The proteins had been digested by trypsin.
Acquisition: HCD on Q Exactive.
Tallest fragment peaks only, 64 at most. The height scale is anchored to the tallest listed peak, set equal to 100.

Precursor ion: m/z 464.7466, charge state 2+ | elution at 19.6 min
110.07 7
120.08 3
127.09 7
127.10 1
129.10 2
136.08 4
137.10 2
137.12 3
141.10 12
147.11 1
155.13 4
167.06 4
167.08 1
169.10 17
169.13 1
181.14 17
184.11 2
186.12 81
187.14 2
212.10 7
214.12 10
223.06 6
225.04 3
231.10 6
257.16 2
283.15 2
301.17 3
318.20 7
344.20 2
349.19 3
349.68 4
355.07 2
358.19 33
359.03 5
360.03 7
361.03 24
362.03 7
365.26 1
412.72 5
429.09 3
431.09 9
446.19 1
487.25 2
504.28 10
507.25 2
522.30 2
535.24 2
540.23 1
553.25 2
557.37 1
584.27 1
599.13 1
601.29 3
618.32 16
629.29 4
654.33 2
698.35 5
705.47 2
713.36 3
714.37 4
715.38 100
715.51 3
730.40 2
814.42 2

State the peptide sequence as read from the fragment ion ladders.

The neutral mass is 927.479 Da for the 2+ precursor at m/z 464.7466.

From the C-terminus, the y series, with water plus one proton (19.018) as its origin:
y1 181.14: +162.12 = R(+6.02)
y2 318.20: +137.06 = H
y3 504.28: +186.08 = W
y4 618.32: +114.04 = N
y5 715.38: +97.06 = P
Interval from the last y ion to the full peptide (MH+): 213.11 = a gap, perhaps G + R, or N + V

Together the steps give <gap 213.11>PNWHR[+6.0201], with each open stretch written as its mass.

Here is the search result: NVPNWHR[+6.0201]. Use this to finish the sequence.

213.11 = NV (calculated 213.111)
Calculated mass 927.477 Da; observed 927.479 Da.

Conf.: 99%
Assigned peaks: immonium H 110.07, y1 181.14, PN-CO internal 184.11, a2 186.12, PN internal 212.10, b2 214.12, y2-NH3 301.17, y2 318.20, y5-NH3²⁺ 349.68, y5²⁺ 358.19, y3-NH3 487.25, y3 504.28, PNWH internal 535.24, y4-NH3 601.29, y4 618.32, y5-NH3 698.35, y5 715.38